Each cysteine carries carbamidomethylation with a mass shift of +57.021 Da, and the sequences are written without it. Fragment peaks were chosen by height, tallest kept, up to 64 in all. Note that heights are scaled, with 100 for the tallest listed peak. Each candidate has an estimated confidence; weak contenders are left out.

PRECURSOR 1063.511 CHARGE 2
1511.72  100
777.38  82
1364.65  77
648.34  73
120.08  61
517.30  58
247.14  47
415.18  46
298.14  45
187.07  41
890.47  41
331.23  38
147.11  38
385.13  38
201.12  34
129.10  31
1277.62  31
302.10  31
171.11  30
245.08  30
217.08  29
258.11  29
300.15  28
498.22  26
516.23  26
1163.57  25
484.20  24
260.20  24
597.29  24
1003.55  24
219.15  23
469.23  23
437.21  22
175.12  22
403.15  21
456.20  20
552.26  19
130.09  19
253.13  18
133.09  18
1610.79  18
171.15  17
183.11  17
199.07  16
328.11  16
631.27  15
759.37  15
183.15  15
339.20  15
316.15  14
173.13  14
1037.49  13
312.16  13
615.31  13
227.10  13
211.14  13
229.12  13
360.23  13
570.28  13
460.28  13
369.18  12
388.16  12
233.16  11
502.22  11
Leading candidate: LGEDTVFSNCLIEMGEALK
Conf.: firm
PTMs: only the fixed ones
Monoisotopic mass: 2125.0071 Da
Intensity explained: 77%
Backbone bonds with an ion: 17 of 18
Neutral mass: 2125.007 Da
Order not shown by the fragments: L1-G2
Interpreted peaks: 120.08 (Imm-F); 129.10 (y1-H2O+); 130.09 (y1-NH3+); 147.11 (y1+); 171.11 (b2+); 173.13 (internal-TV-CO); 183.11 (internal-TV-H2O); 187.07 (internal-GE); 199.07 (internal-DT-H2O); 201.12 (internal-TV); 217.08 (internal-DT); 219.15 (internal-VF-CO); 245.08 (internal-ED); 247.14 (internal-VF); 258.11 (internal-GEA); 260.20 (y2+); 298.14 (internal-DTV-H2O); 300.15 (b3+); 302.10 (internal-GED); 316.15 (internal-DTV); 331.23 (y3+); 388.16 (internal-NCL); 403.15 (internal-GEDT); 415.18 (b4+); 460.28 (y4+); 498.22 (b5-H2O+); 516.23 (b5+); 517.30 (y5+); 597.29 (b6-H2O+); 615.31 (b6+); 648.34 (y6+); 759.37 (y7-H2O+); 777.38 (y7+); 890.47 (y8+); 1003.55 (y9+); 1163.57 (y10+); 1277.62 (y11+); 1364.65 (y12+); 1511.72 (y13+); 1610.79 (y14+)

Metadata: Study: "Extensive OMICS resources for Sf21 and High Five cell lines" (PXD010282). The study's record names Spodoptera frugiperda and Trichoplusia ni. The sample: strain: Sf21; material: cells; extract: tryptic peptides, high pH reversed-phase prefractionated; method: MaxQuant Andromeda peak list, HCD FTMS. Digest: trypsin. Peaks come from MaxQuant's processed lists, in which most multiply charged fragments are given as 1+.